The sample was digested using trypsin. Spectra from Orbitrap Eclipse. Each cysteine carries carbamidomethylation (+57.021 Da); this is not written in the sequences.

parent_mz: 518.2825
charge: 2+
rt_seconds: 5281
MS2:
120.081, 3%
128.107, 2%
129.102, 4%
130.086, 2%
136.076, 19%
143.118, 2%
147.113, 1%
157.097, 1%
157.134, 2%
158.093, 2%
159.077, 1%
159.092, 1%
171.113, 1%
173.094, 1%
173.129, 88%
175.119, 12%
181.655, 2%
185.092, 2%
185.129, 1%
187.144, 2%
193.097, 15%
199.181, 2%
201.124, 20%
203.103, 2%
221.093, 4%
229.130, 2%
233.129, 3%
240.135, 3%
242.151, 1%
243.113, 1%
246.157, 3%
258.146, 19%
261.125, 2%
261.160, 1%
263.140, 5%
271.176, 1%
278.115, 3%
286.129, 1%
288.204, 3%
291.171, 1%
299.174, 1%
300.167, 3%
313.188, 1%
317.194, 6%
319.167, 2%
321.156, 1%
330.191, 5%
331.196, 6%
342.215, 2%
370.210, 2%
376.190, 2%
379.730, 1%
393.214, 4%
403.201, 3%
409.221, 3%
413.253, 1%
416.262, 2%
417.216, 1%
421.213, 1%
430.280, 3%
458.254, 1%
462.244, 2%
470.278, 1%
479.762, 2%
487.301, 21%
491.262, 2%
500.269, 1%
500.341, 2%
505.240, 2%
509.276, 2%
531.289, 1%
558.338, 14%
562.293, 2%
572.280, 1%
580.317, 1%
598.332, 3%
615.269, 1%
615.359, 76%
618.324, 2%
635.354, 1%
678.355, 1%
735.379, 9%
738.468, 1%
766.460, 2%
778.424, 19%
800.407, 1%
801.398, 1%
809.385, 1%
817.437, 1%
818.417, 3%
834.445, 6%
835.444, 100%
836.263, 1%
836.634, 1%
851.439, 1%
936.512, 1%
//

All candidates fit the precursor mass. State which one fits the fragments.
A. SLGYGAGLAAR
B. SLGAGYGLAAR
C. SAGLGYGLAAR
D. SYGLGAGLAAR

SLGYGAGLAAR, choice A. Matched fragment ions of the b and y series: 12 for A, 9 for B, 6 for C and 8 for D.

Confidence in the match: 99%
Fragment matches: 175.119 is y1+ | 246.157 is y2+ | 317.194 is y3+ | 430.280 is y4+ | 487.301 is y5+ | 558.338 is y6+ | 615.359 is y7+ | 778.424 is y8+ | 835.444 is y9+ | 201.124 is b2+ | 258.146 is b3+ | 421.213 is b4+ | 158.093 is y1-NH3+ | 229.130 is y2-NH3+ | 300.167 is y3-NH3+ | 413.253 is y4-NH3+ | 470.278 is y5-NH3+ | 598.332 is y7-NH3+ | 818.417 is y9-NH3+ | 240.135 is b3-H2O+ | 403.201 is b4-H2O+ | 173.129 is a2+ | 393.214 is a4+ | 509.276 is p-H2O++ | 143.118 is int. LG-CO | 157.134 is int. LA-CO | 171.113 is int. LG | 185.129 is int. LA | 193.097 is int. GY-CO | 221.093 is int. GY | 242.151 is int. AGL | 278.115 is int. GYG | 299.174 is int. GAGL | 313.188 is int. AGLA | 136.076 is Imm-Y